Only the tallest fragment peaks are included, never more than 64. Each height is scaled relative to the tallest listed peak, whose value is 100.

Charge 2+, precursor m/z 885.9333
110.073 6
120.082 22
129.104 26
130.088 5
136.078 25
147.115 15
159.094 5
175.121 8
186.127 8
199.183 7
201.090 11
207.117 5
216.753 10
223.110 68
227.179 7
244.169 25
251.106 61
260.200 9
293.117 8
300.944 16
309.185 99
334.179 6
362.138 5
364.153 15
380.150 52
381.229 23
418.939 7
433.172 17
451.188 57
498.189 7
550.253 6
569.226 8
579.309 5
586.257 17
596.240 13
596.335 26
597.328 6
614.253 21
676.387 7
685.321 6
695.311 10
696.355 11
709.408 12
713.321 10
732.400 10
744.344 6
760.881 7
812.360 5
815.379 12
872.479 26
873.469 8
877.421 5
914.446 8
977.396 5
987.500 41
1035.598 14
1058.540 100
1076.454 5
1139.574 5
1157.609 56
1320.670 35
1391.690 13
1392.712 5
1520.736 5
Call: SYEAYVADYISQHPK
Estimated confidence: almost certain, 99%
Formula: C81H115N19O26; Monoisotopic mass: 1769.8261 Da; Precursor error: +14.7 ppm; Matched intensity: 68%; Taxon: Carnobacterium maltaromaticum; Measured neutral mass: 1769.852 Da
Ion assignments: immonium H (110.073), y1-H2O (129.104), y1-NH3 (130.088), immonium Y (136.078), y1 (147.115), EA internal (201.090), a2 (223.110), y2 (244.169), b2 (251.106), YE internal (293.117), AYV internal (334.179), b3-H2O (362.138), YEA internal (364.153), b3 (380.150), y3 (381.229), b4-H2O (433.172), b4 (451.188), y10²⁺ (579.309), a5 (586.257), b5-H2O (596.240), b5 (614.253), b6-H2O (695.311), y12²⁺ (696.355), y6 (709.408), b6 (713.321), y13²⁺ (760.881), y7 (872.479), prec-NH3²⁺ (877.421), y8 (987.500), y9 (1058.540), y10 (1157.609), y11 (1320.670)

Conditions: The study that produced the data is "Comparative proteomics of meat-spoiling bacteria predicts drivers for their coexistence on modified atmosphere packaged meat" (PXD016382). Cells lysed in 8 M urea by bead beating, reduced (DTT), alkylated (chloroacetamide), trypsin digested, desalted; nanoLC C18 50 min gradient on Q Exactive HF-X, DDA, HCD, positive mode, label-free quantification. The sample: material: bacterial cells; medium: meat simulation medium; time: exponential growth phase. Digestion: trypsin. MS2 spectra: HCD, acquired on Q Exactive HF-X.